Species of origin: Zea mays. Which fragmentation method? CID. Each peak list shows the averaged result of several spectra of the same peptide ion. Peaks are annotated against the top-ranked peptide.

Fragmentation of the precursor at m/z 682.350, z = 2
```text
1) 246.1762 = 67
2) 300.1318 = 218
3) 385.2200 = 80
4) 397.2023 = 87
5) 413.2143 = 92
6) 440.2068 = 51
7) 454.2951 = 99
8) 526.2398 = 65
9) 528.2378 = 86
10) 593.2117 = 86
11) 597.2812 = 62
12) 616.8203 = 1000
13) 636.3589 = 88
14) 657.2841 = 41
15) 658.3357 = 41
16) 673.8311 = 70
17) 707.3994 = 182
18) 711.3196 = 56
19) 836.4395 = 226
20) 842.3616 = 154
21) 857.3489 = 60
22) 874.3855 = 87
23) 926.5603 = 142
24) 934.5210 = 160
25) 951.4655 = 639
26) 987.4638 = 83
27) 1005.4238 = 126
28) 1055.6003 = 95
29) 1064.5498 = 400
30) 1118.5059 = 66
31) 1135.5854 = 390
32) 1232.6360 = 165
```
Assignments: 246.18 y2; 300.13 b3; 385.22 a4; 397.20 internal PALD; 413.21 b4; 526.24 internal PALDE; 528.24 b5; 597.28 internal PALDEA; 616.82 y11 2+; 636.36 y5; 657.28 b6; 673.83 precursor-NH3 2+; 707.40 y6; 836.44 y7; 842.36 b8; 951.47 y8; 1005.42 b9; 1064.55 y9; 1118.51 b10; 1135.59 y10; 1232.64 y11
Best match: MPALDEANYLVK
Confidence: very strong, 99%
Runners-up: nothing close
PTMs: none; Molecular formula: C61H98N14O19S; Calculated mass: 1362.6853 Da; Matched intensity: 82%; Bond coverage: 10 of 11; Order taken from the database: V11-K12